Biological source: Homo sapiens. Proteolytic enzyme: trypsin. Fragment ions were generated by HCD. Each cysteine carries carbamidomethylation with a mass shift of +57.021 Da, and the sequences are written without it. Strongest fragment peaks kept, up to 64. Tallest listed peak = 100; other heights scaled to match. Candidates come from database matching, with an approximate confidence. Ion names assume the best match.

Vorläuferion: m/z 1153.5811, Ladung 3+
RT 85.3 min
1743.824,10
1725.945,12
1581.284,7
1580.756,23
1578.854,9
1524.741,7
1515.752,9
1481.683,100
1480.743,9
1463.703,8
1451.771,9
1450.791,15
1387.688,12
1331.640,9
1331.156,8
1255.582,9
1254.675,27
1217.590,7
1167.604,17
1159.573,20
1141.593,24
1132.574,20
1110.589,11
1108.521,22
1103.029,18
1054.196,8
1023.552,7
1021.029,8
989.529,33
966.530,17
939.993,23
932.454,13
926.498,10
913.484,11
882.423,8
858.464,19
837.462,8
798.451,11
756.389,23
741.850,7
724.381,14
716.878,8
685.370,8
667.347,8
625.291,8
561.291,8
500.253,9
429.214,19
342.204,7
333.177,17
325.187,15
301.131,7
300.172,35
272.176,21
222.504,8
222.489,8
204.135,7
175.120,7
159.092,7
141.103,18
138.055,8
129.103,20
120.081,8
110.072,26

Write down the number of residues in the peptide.
Residues: 29.

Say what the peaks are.
333.177 is y3; 625.291 is y5; 882.423 is y7; 1108.521 is y9; 1255.582 is y10; 1481.683 is y12; 1580.756 is y13; 1743.824 is y14; 1103.029 is y18(2+); 1159.573 is y19(2+); 1331.156 is y22(2+); 1387.688 is y23(2+); 1515.752 is y26(2+); 300.172 is b2; 429.214 is b3; 500.253 is b4; 685.370 is b6; 798.451 is b7; 913.484 is b8; 1141.593 is b10; 1254.675 is b11; 1450.791 is b13; 1578.854 is b14; 858.464 is b15(2+); 939.993 is b16(2+); 989.529 is b17(2+); 129.103 is y1-18; 1167.604 is b20-17(2+); 272.176 is a2; 301.131 is int HY; 325.187 is int PVQ; 342.204 is int LDL; 724.381 is int PVQHYV; 110.072 is imm H; 120.081 is imm F; 159.092 is imm W

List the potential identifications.
1. LWEAGKLDLDIPVQHYVPEFPEKEYEGEK, high

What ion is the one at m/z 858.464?
m/z 858.464 is assigned as b15(2+), that is, the first 15 residues (LWEAGKLDLDIPVQH), charge 2+.

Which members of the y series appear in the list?
y3, y5, y7, y9, y10, y12, y13, y14, y18, y19, y22, y23 and y26.

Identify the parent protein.
Serine beta-lactamase-like protein LACTB, mitochondrial (LACTB, P83111), residues 177 to 205.

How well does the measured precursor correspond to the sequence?
The mass error is +3.8 ppm, as the calculated m/z is 1153.5767.